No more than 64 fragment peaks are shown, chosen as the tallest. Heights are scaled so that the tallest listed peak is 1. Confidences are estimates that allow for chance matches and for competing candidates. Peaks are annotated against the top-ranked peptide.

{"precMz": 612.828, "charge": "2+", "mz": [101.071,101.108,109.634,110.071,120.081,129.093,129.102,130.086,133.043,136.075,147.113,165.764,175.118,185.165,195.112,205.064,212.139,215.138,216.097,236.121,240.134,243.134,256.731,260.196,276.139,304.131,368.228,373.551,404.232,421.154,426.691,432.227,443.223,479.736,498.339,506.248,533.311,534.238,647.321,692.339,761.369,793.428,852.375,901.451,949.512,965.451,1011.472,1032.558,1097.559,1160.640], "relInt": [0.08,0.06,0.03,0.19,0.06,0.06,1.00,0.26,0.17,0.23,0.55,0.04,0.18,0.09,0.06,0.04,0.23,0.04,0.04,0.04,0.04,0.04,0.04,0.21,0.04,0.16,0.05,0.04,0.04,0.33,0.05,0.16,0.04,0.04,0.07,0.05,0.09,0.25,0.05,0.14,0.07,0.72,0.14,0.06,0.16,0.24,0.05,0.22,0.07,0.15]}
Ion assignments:
ion	m/z
a1	101.108
y1-18	129.102
y1-17	130.086
imm. C(cam)	133.043
imm. Y	136.075
y1	147.113
internal M(+15.99)G	205.064
b2-64	212.139
y2	260.196
b2	276.139
internal M(+15.99)GV	304.131
b4-64	368.228
a4	404.232
internal PYC(+57.02)	421.154
b7^2	426.691
b4	432.227
y4	533.311
internal PYC(+57.02)I	534.238
internal PYC(+57.02)II	647.321
b6	692.339
y6	793.428
b7	852.375
y8	949.512
b8	965.451
y9-64	1032.558
Top hit: KM(+15.99)GVPYC(+57.02)IIK
Confidence in the match: 0.99
Chemical formula: C55H93N13O14S2 | Calculated monoisotopic mass: 1223.6406 Da | Intensity explained: 77% | Cleavages seen: 6 of 9 | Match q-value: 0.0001 | Protein: Large ribosomal subunit protein eL8 (RPL7A, P62424) | Taxon: Homo sapiens | Observed mass: 1223.641 Da | Order taken from the database: K1-M2, G3-V4, P5-Y6

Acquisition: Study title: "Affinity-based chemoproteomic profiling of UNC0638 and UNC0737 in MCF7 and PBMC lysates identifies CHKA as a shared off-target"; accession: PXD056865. The sample derives from Homo sapiens. Conditions of this sample: strain: peripheral blood mononuclear cells; material: whole cell lysate; extract: affinity pull-down on immobilised UNC0965 (biotinylated UNC0638). The peptides result from digestion with trypsin. Mass spectrometer used: Q Exactive. Processing: isotope clusters collapsed and converted to charge 1; other peaks left as measured.